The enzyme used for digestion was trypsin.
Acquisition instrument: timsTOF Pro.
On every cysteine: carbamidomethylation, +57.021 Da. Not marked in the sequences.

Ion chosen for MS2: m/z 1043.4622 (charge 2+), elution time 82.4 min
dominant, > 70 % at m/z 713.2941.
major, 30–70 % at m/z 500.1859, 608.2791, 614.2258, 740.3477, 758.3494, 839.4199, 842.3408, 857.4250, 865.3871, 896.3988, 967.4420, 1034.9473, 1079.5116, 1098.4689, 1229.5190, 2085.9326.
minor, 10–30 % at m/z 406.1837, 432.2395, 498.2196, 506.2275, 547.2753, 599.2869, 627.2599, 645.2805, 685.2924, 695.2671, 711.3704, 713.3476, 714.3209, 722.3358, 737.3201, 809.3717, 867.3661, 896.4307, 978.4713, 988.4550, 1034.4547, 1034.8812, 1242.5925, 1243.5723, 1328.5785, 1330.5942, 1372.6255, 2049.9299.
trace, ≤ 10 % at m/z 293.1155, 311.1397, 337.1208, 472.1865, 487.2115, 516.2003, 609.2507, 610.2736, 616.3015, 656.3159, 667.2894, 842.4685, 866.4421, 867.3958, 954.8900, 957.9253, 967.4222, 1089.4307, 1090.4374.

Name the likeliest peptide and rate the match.
EIDEGTIVMMASFDDPSTK (90%)

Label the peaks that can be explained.
| m/z | ion |
|---|---|
| 432.2395 | y4 |
| 547.2753 | y5 |
| 809.3717 | y7 |
| 896.3988 | y8 |
| 967.4420 | y9 |
| 1098.4689 | y10 |
| 1229.5190 | y11 |
| 1328.5785 | y12 |
| 487.2115 | b4 |
| 645.2805 | b6 |
| 758.3494 | b7 |
| 857.4250 | b8 |
| 988.4550 | b9 |
| 627.2599 | b6-H2O |
| 740.3477 | b7-H2O |
| 839.4199 | b8-H2O |
| 1034.4547 | parent-H2O 2+ |
| 1034.9473 | parent-NH3 2+ |
| 2085.9326 | parent |

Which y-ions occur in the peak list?
y4, y5, y7, y8, y9, y10, y11 and y12.

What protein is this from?
FAM3 metabolism regulating signaling molecule C (fam3c, A0A8C9YU17, Sander lucioperca), residues 141 to 159.

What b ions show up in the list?
b4, b6, b7, b8 and b9.

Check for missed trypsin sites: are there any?
Missed cleavages: none.